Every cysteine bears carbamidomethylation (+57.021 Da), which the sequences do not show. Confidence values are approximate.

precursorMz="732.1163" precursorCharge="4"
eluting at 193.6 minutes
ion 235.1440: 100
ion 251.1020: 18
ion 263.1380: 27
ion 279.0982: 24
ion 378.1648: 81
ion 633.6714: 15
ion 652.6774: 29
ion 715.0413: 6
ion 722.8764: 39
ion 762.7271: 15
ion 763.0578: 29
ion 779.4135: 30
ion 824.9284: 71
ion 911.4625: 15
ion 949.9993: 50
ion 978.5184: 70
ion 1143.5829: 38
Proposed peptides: {"YVDYVGSWGPMILGHGHPDVLDSVRR": "highly likely"}
Modified residues: none; Chemical formula: C132H197N37O37S; Source protein: Glutamate-1-semialdehyde 2,1-aminomutase (hemL, Q88DP0)
What each peak is:
ion 235.1440: 100 <a2>
ion 251.1020: 18 <int. DY-CO>
ion 263.1380: 27 <b2>
ion 279.0982: 24 <int. DY>
ion 378.1648: 81 <b3>
ion 633.6714: 15 <y17+++>
ion 652.6774: 29 <y18+++>
ion 715.0413: 6 <?>
ion 722.8764: 39 <y13++>
ion 762.7271: 15 <y21+++>
ion 763.0578: 29 <y21+++ isotope>
ion 779.4135: 30 <y14++>
ion 824.9284: 71 <?>
ion 911.4625: 15 <?>
ion 949.9993: 50 <y17++>
ion 978.5184: 70 <y18++>
ion 1143.5829: 38 <y21++>

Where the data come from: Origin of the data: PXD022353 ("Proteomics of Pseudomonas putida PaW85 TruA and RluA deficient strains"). Sample source (organism): Pseudomonas putida KT2440. The sample was digested using trypsin. For these measurements the instrument was LTQ Orbitrap XL.